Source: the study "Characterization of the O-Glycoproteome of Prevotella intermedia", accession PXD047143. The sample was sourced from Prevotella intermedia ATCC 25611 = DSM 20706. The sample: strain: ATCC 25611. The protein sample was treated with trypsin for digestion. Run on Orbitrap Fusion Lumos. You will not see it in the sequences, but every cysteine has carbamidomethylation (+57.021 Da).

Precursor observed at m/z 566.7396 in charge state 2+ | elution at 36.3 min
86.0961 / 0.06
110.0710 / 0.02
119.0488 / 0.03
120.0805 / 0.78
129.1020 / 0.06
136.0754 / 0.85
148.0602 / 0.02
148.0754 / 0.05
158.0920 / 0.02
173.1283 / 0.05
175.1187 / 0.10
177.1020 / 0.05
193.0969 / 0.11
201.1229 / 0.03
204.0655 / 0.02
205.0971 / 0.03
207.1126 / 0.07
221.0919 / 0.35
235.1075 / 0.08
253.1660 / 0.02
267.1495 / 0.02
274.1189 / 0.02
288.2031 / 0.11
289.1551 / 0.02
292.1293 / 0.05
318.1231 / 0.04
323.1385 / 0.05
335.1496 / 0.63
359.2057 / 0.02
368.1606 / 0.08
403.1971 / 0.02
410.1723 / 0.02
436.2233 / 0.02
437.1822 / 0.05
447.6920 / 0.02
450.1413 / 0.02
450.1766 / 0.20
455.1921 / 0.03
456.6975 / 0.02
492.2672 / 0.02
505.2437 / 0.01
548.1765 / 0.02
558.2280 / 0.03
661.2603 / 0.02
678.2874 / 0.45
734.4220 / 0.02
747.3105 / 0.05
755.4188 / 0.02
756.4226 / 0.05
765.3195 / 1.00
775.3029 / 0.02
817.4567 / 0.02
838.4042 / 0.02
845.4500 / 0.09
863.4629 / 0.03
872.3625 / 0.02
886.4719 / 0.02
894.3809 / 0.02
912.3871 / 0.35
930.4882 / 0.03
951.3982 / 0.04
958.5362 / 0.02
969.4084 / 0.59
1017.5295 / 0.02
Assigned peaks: 175.12 (y1 +R), 335.15 (y2 +C), 450.18 (y3 +D), 678.29 (y5 +LD), 765.32 (y6 +S), 912.39 (y7 +F), 456.70 (y7++), 969.41 (y8 +G), 221.09 (b2 +YG), 368.16 (b3 +F), 455.19 (b4 +S), 158.09 (y1-NH3), 318.12 (y2-NH3), 548.18 (y4-NH3), 661.26 (y5-NH3), 747.31 (y6-H2O), 894.38 (y7-H2O), 447.69 (y7-H2O++), 951.40 (y8-H2O), 437.18 (b4-H2O), 193.10 (a2), 558.23 (parent-NH3++), 173.13 (internal SL-CO), 177.10 (internal GF-CO), 201.12 (internal SL), 205.10 (internal GF), 207.11 (internal FS-CO), 235.11 (internal FS), 274.12 (internal GFS-H2O), 292.13 (internal GFS), 86.10 (Imm-L/I), 120.08 (Imm-F), 136.08 (Imm-Y)
Likeliest peptide: YGFSLDDCR - firm
Modifications: only the fixed ones; Elemental formula: C48H69N13O17S; Monoisotopic mass: 1131.4655 Da; Mass error: -0.8 ppm; Intensity explained: 88%; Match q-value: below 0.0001; Observed mass: 1131.465 Da; Residues whose order the peaks leave open: L5-D6
Probably co-isolated: LREFGLELR [z=2] - 288.20 (y2), 734.42 (y6), 845.45 (b7), 863.46 (y7), 958.54 (b8)